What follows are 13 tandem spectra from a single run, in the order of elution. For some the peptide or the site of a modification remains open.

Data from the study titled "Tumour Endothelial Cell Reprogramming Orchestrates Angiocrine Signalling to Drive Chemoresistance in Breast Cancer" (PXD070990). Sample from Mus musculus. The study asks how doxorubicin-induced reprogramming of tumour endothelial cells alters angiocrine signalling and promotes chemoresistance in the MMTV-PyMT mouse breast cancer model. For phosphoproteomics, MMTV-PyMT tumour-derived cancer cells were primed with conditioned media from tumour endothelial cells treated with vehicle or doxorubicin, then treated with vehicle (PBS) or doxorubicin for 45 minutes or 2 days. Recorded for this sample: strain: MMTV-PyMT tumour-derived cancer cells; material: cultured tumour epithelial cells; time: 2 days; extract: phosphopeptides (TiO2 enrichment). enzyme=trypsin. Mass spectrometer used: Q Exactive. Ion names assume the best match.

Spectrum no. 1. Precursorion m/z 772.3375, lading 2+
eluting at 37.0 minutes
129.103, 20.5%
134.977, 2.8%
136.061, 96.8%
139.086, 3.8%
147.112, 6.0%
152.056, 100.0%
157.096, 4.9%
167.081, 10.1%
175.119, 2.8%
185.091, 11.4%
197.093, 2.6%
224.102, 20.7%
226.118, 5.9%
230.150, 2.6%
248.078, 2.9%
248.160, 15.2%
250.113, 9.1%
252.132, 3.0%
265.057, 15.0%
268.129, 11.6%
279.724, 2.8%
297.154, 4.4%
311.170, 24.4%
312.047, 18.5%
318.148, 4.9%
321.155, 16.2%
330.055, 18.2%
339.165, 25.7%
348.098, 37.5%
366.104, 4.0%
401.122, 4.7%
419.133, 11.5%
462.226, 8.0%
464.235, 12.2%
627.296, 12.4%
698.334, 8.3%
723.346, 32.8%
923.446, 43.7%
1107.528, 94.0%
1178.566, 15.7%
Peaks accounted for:
147.112 y1 +K
248.160 y2 +T
464.235 y4 +SE
627.296 y5 +Y
698.334 y6 +A
923.446 y8 +PQ
462.226 y8^2
1107.528 y10 +PS
1178.566 y11 +A
265.057 b2 +S[Phospho]P
366.104 b3 +T
129.103 y1-18
230.150 y2-18
167.081 b2-98
268.129 b3-98
348.098 b3-18
339.165 b4-98
419.133 b4-18
723.346 p-98^2
157.096 PS-28 internal
185.091 PS internal
226.118 PQ internal
297.154 PQA internal
Putative peptide: S[Phospho]PTAPSPQAYSETK, near certain
Theoretical neutral mass: 1542.6603 Da; Residues whose order the peaks leave open: S1-P2, P5-S6, P7-Q8, S11-E12

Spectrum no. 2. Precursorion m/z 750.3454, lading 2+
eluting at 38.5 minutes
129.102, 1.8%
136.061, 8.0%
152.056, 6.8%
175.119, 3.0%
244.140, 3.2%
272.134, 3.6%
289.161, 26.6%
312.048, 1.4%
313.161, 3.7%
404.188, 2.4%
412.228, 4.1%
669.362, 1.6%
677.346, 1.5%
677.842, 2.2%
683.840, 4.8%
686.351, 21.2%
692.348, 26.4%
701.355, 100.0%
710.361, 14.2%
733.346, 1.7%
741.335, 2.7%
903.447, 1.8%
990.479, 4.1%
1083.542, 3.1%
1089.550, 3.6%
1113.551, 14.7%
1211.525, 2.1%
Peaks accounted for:
175.119 y1 +R
289.161 y2 +N
404.188 y3 +D
733.346 y6 +SLE
903.447 y8 +GI
990.479 y9 +S
1089.550 y10 +V
244.140 b2 +RS
1211.525 b11
272.134 y2-17
313.161 b3-98
412.228 b4-98
669.362 b7-98
1113.551 b11-98
701.355 p-98^2
741.335 p-18^2
Putative peptide: RSS[Phospho]VSGISLEDNR, very likely or RS[Phospho]SVSGISLEDNR, long shot
Too few site-determining ions to place the modification firmly.
Theoretical neutral mass: 1498.6777 Da; Residues whose order the peaks leave open: R1-S2, G6-I7, S8-E10

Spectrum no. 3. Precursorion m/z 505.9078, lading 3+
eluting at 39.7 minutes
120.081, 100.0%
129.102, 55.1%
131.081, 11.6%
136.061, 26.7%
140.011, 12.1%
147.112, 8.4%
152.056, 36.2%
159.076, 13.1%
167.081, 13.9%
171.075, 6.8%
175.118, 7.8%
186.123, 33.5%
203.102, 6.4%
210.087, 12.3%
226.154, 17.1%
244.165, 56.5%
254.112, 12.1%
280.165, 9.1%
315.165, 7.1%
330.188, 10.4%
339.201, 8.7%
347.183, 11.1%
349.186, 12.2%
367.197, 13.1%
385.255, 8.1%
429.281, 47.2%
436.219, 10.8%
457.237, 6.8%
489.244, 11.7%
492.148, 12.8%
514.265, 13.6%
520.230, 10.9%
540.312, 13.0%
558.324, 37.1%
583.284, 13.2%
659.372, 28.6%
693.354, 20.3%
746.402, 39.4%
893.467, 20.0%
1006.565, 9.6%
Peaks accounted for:
147.112 y1 +K
244.165 y2 +P
429.281 y4 +GK
558.324 y5 +E
659.372 y6 +T
330.188 y6^2
746.402 y7 +S
893.467 y8 +F
159.076 b2 +AS
129.102 y1-18
226.154 y2-18
540.312 y5-18
492.148 b5-18
131.081 a2
186.123 GK internal
315.165 EGK internal
120.081 F immonium
Putative peptide: ASS[Phospho]PSLFSTEGKPK, very likely or ASSPS[Phospho]LFSTEGKPK, long shot
Too few site-determining ions to place the modification firmly.
Theoretical neutral mass: 1514.7018 Da; Residues whose order the peaks leave open: A1-S2, S3-L6, G11-K12

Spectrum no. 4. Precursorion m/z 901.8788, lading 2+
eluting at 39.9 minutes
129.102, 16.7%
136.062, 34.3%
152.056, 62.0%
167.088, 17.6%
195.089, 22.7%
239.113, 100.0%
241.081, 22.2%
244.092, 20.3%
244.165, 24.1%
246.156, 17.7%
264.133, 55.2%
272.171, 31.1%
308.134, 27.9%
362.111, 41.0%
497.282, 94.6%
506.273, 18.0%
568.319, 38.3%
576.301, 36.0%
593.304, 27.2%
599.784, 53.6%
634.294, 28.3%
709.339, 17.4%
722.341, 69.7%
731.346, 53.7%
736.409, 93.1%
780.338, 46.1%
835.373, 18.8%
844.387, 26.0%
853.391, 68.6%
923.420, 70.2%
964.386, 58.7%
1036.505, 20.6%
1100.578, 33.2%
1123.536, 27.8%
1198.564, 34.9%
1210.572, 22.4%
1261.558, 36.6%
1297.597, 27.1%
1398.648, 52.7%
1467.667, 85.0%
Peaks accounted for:
272.171 y2 +PR
497.282 y4 +PQ
568.319 y5 +A
736.409 y7 +PA
1198.564 y11
599.784 y11^2
780.338 y14^2 +PPS[Phospho]
244.092 b2 +EN
1100.578 y11-98
634.294 y12-98^2
731.346 y14-98^2
362.111 PPS[Phospho] internal
Putative peptide: ENPPS[Phospho]PPTS[Phospho]PAAPQPR, likely or ENPPS[Phospho]PPT[Phospho]SPAAPQPR, long shot
Too few site-determining ions to place the modification firmly.

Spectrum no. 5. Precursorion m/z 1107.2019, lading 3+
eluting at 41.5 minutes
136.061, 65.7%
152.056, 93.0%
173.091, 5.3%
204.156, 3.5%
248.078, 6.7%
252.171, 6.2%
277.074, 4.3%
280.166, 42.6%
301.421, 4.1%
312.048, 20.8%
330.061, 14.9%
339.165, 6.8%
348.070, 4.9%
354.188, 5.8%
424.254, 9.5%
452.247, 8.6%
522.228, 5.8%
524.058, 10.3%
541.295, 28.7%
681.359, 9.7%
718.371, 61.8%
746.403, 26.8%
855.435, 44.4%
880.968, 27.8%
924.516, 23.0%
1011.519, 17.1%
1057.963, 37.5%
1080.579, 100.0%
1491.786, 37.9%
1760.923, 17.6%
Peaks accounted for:
718.371 y7
1080.579 y10 +PHK
1491.786 y14
746.403 y14^2
1760.923 y17 +PAT
880.968 y17^2
1011.519 y20^2 +SSS
173.091 b2 +TA
339.165 b4-98
452.247 b5-98
541.295 PLSTAA internal
Putative peptide: TAS[Phospho]PLSTAAATM[Oxidation]VSSSPATPSNIPHKPSQSTAK, toss-up or TASPLS[Phospho]TAAATM[Oxidation]VSSSPATPSNIPHKPSQSTAK, long shot or TASPLST[Phospho]AAATM[Oxidation]VSSSPATPSNIPHKPSQSTAK, long shot or TASPLSTAAAT[Phospho]M[Oxidation]VSSSPATPSNIPHKPSQSTAK, long shot
Too few site-determining ions to place the modification firmly.

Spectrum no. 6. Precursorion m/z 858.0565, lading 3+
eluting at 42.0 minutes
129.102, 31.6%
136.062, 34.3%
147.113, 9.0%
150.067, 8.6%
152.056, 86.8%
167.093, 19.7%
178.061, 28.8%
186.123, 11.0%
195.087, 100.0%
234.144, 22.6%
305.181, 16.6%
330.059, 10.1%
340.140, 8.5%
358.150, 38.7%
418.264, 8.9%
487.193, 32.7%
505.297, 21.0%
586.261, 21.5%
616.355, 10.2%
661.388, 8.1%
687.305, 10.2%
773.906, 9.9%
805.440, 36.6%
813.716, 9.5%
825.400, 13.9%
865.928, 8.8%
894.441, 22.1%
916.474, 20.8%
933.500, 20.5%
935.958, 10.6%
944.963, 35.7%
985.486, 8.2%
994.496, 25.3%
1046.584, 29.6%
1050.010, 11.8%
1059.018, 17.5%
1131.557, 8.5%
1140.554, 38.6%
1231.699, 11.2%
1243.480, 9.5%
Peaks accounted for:
147.113 y1 +K
234.144 y2 +S
305.181 y3 +A
418.264 y4 +L
505.297 y5 +S
661.388 y7 +GV
805.440 y9 +GS
933.500 y10 +Q
1046.584 y11 +L
1231.699 y13 +GK
616.355 y13^2
773.906 y16^2 +DEA
195.087 b2 +GH
358.150 b3 +Y
487.193 b4 +E
586.261 b5 +V
687.305 b6 +T
129.102 y1-18
916.474 y10-17
865.928 y18-98^2
894.441 y19-98^2
944.963 y20-98^2
994.496 y21-98^2
1059.018 y22-98^2
1140.554 y23-98^2
340.140 b3-18
1243.480 b12-98
167.093 a2
825.400 p-98^3
186.123 GK internal
Putative peptide: GHYEVTGS[Phospho]DDEAGKLQGSGVSLASK, near certain
Theoretical neutral mass: 2571.1490 Da; Residues whose order the peaks leave open: G1-H2, G7-D9, D10-A12, G13-K14, G17-S18, G19-V20

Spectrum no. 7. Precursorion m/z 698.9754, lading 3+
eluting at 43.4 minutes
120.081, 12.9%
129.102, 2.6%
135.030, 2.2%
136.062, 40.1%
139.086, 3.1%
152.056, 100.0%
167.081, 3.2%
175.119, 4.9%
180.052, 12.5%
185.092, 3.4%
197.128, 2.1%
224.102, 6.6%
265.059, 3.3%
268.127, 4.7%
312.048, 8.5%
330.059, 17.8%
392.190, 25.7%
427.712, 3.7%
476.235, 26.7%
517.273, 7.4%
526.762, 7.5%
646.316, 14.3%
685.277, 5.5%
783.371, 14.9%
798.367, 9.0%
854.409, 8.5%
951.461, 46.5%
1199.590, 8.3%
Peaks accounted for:
175.119 y1 +R
517.273 y4 +ENV
646.316 y5 +E
783.371 y6 +H
392.190 y6^2
854.409 y7 +A
427.712 y7^2
951.461 y8 +P
476.235 y8^2
526.762 y9^2 +T
1199.590 y10 +F
265.059 b2 +S[Phospho]P
167.081 b2-98
268.127 b3-98
685.277 b7-98
798.367 b8-98
120.081 F immonium
Putative peptide: S[Phospho]PTNSSEIFTPAHEENVR, likely or SPTNSS[Phospho]EIFTPAHEENVR, long shot or SPTNS[Phospho]SEIFTPAHEENVR, long shot or SPT[Phospho]NSSEIFTPAHEENVR, long shot
Too few site-determining ions to place the modification firmly.

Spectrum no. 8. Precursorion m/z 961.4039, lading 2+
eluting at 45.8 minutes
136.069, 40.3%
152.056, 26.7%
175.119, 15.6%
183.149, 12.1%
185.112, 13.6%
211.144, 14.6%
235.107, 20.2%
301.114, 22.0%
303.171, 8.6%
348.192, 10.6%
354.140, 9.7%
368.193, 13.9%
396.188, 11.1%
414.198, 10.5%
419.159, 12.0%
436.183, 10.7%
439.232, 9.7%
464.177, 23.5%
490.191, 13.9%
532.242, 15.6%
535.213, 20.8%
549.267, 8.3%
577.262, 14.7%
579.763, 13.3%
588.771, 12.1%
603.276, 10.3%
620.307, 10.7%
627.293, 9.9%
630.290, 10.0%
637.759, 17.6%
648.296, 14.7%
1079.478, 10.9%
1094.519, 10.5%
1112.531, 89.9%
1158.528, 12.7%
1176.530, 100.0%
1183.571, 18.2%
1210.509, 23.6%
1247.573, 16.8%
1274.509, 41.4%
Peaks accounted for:
175.119 y1 +R
1274.509 y11
637.759 y11^2
464.177 b5
577.262 b6 +L
648.296 b7 +A
1079.478 y10-98
1176.530 y11-98
1210.509 y11-64
588.771 y11-98^2
1247.573 y12-98
630.290 b7-18
436.183 a5
549.267 a6
620.307 a7
348.192 YAL internal
Putative peptide: GGDYALAPGSQSSEM[Oxidation]S[Phospho]LR, long shot or GGDYALAPGSQSS[Phospho]EM[Oxidation]SLR, long shot or GGDYALAPGSQS[Phospho]SEM[Oxidation]SLR, long shot or GGDYALAPGS[Phospho]QSSEM[Oxidation]SLR, long shot
Too few site-determining ions to place the modification firmly.

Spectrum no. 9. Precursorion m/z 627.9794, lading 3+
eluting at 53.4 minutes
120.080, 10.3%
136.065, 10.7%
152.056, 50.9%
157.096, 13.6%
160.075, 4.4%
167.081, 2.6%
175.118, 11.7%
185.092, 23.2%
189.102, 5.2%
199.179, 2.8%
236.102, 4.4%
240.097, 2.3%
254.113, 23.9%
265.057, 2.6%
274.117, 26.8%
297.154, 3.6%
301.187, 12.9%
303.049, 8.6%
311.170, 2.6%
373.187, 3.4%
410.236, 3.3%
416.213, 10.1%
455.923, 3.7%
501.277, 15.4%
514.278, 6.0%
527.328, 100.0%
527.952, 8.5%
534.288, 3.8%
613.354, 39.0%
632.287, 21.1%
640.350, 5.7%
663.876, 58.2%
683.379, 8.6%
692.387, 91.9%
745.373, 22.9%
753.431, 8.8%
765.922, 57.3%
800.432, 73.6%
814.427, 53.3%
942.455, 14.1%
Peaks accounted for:
175.118 y1 +R
501.277 y4 +PQT
527.328 y9^2
613.354 y11^2 +GD
663.876 y12^2 +T
692.387 y13^2 +G
765.922 y14^2 +F
185.092 b2 +SP
640.350 y5-17
753.431 y6-17
683.379 y13-18^2
800.432 y15-98^2
167.081 b2-18
254.113 b3-98
157.096 a2
265.057 PS[Phospho] internal
120.080 F immonium
Putative peptide: SPS[Phospho]FGTGDGLLLRPQTR, very likely or S[Phospho]PSFGTGDGLLLRPQTR, long shot
Too few site-determining ions to place the modification firmly.
Theoretical neutral mass: 1880.9146 Da; Residues whose order the peaks leave open: S1-P2, G7-D8, G9-R13, P14-T16

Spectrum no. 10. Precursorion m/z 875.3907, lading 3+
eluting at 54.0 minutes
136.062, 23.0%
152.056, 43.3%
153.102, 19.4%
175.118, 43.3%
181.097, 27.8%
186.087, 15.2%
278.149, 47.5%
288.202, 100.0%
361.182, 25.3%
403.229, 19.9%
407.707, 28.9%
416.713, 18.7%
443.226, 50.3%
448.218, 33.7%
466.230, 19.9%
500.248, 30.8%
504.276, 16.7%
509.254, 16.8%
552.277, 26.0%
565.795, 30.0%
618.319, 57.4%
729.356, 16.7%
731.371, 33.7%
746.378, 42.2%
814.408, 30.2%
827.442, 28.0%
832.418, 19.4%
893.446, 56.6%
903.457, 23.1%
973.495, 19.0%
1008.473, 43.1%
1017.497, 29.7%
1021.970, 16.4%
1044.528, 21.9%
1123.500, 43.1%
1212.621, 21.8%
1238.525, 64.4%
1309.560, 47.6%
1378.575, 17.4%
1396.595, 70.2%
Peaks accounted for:
175.118 y1 +R
288.202 y2 +L
403.229 y3 +D
504.276 y4 +T
618.319 y5 +N
746.378 y6 +Q
893.446 y7 +F
1008.473 y8 +D
1123.500 y9 +D
1238.525 y10 +D
1309.560 y11 +A
1396.595 y12 +S
729.356 y6-17
1378.575 y12-18
1021.970 y19-18^2
181.097 b2-98
278.149 b3-98
466.230 b5-98
731.371 b8-98
832.418 b9-98
903.457 b10-98
1017.497 b11-98
186.087 AN internal
552.277 PPATAN internal
Putative peptide: T[Phospho]PPSTPPATANLSADDDFQNTDLR, likely or TPPST[Phospho]PPATANLSADDDFQNTDLR, long shot or TPPS[Phospho]TPPATANLSADDDFQNTDLR, long shot
Too few site-determining ions to place the modification firmly.

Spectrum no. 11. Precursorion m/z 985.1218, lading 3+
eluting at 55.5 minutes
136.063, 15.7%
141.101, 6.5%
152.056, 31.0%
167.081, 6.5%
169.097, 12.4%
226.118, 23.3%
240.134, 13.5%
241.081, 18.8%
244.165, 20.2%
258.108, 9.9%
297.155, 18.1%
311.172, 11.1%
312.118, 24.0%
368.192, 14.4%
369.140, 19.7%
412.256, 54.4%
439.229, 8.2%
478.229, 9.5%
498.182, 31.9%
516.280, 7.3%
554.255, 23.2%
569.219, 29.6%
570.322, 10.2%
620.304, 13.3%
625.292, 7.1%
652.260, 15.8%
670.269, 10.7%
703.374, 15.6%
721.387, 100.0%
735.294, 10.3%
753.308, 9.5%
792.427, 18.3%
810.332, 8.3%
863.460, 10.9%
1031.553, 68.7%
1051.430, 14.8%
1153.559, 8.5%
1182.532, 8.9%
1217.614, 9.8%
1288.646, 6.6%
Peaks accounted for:
244.165 y2 +PK
412.256 y4 +PA
721.387 y7 +PPD
792.427 y8 +A
863.460 y9 +A
1031.553 y11 +PA
516.280 y11^2
1217.614 y13 +DA
1288.646 y14 +A
703.374 y7-18
241.081 b2-98
312.118 b3-98
369.140 b4-98
498.182 b5-98
569.219 b6-98
670.269 b7-98
141.101 AP-28 internal
169.097 AP internal
226.118 PQ internal
240.134 APA internal
258.108 EAG internal
297.155 PQA internal
311.172 APAA internal
368.192 PQAA internal
439.229 PQAAA internal
478.229 PPDPA internal
554.255 PQAAAD internal
Putative peptide: [Acetyl]-S[Phospho]EAGEATTGGTTLPQAAADAPAAAPPDPAPK, very likely
Theoretical neutral mass: 2952.3390 Da; Residues whose order the peaks leave open: S1-A17, D19-A20, P21-A22, P25-D27, P28-A29, P30-K31

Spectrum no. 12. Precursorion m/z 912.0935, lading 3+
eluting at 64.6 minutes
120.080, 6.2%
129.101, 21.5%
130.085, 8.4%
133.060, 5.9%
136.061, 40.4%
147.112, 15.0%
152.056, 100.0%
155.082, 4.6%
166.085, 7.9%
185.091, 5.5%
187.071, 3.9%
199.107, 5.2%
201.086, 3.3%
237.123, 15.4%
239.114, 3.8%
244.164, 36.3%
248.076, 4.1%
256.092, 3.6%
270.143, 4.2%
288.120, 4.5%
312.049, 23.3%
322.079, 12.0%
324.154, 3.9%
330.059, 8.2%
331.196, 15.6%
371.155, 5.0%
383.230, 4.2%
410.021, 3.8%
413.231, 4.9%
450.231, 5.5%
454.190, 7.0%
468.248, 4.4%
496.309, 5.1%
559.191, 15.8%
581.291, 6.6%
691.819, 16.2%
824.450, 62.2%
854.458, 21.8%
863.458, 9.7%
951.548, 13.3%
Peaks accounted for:
147.112 y1 +K
244.164 y2 +P
824.450 y8
187.071 b2 +AD
288.120 b3 +T
129.101 y1-18
130.085 y1-17
691.819 y14-98^2
371.155 b4-18
270.143 PTA internal
322.079 PGS[Phospho] internal
383.230 PTAI internal
468.248 PTPTA internal
496.309 PTAIL internal
581.291 PPGSLE internal
Putative peptide: ADTTTPTPTAILAPGS[Phospho]PAS[Phospho]PPGSLEPK, toss-up

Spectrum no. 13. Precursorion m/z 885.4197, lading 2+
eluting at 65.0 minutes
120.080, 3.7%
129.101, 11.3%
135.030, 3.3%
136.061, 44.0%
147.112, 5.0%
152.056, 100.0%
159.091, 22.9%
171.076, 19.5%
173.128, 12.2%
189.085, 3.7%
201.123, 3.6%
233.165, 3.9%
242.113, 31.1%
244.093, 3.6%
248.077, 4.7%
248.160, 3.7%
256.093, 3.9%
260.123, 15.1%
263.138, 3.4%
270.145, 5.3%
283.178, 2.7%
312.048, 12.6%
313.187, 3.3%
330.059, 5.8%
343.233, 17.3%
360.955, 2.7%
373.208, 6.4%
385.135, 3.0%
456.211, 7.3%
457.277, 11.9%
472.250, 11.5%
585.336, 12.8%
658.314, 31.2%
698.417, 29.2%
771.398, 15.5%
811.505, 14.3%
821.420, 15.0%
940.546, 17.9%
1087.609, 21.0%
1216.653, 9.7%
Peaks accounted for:
147.112 y1 +K
343.233 y3 +PV
457.277 y4 +N
585.336 y5 +Q
698.417 y6 +L
811.505 y7 +I
940.546 y8 +E
1087.609 y9 +F
1216.653 y10 +E
201.123 b2 +SL
129.101 y1-18
270.145 b3-98
456.211 b5-98
173.128 a2
120.080 F immonium
Putative peptide: SLS[Phospho]ADEFEILQNPVK, very likely or S[Phospho]LSADEFEILQNPVK, long shot
Too few site-determining ions to place the modification firmly.
Theoretical neutral mass: 1768.8284 Da; Residues whose order the peaks leave open: S1-L2, S3-D5, P13-V14